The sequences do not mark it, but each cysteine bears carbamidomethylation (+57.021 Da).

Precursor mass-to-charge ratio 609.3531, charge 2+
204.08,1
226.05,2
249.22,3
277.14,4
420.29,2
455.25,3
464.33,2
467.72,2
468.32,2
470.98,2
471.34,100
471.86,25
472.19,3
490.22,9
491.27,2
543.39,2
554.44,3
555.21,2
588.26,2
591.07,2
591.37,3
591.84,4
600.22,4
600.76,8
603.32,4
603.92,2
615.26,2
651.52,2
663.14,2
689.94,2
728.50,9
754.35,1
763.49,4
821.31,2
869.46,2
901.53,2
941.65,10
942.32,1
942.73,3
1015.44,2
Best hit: LYPQLLPFAR 90%
Molecular formula: C60H92N14O13 | Theoretical neutral mass: 1216.6968 Da | Precursor mass error: -4.3 ppm | Explained intensity: 60% | Taxon: Prymnesium parvum
Peak identities:
204.08,1 (?)
226.05,2 (?)
249.22,3 (a2+)
277.14,4 (b2+)
420.29,2 (?)
455.25,3 (?)
464.33,2 (?)
467.72,2 (?)
468.32,2 (?)
470.98,2 (?)
471.34,100 (y8++)
471.86,25 (?)
472.19,3 (?)
490.22,9 (y4+)
491.27,2 (y4+ M+1)
543.39,2 (?)
554.44,3 (?)
555.21,2 (?)
588.26,2 (?)
591.07,2 (?)
591.37,3 (?)
591.84,4 (?)
600.22,4 (?)
600.76,8 (?)
603.32,4 (y5+)
603.92,2 (?)
615.26,2 (?)
651.52,2 (?)
663.14,2 (?)
689.94,2 (?)
728.50,9 (b6+)
754.35,1 (?)
763.49,4 (?)
821.31,2 (?)
869.46,2 (?)
901.53,2 (?)
941.65,10 (y8+)
942.32,1 (?)
942.73,3 (?)
1015.44,2 (?)

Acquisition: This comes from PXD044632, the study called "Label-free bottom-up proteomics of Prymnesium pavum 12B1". The analysed material came from Prymnesium parvum. Recorded for this sample: strain: 12B1; material: lyophilized cell pellet; extract: tryptic peptides (urea/SDS lysate). Cleaved with trypsin. Acquisition: CID on Orbitrap Fusion. MS2 resolution: low (0.5 m/z tolerance).